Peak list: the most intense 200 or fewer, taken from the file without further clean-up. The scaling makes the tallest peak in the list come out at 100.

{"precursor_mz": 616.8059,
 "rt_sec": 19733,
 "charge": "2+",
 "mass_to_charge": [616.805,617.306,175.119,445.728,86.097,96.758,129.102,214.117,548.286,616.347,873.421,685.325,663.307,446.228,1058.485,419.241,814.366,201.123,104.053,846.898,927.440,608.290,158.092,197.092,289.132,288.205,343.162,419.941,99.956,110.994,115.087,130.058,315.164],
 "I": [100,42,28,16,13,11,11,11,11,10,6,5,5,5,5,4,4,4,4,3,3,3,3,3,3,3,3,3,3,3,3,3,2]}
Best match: VNEARDELMR
Match confidence: 0.99
PTMs: none | Formula: C49H85N17O18S | Theoretical neutral mass: 1231.5979 Da | Error: -0.5 ppm | Cleavages seen: 7 of 9 | Observed mass: 1231.597 Da
Ion assignments: L/I immonium = 86.097; M immonium = 104.053; y1-NH3 = 158.092; y1 = 175.119; b2-NH3 = 197.092; b2 = 214.117; y2-NH3 = 289.132; a3 = 315.164; b3 = 343.162; y3 = 419.241; y7++ = 445.728; y7++ M+1 = 446.228; y4 = 548.286; prec-NH3++ = 608.290; prec++ = 616.805; prec++ M+1 = 617.306; y5 = 663.307; b6 = 685.325; b7 = 814.366; y7-NH3 = 873.421; b8 = 927.440; b9 = 1058.485

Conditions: Organism(s): Trichoplax sp. H2. Conditions of this sample: material: whole animals. Protein digestion was performed with trypsin. Peptides were fragmented with HCD and the spectra were recorded on Q Exactive.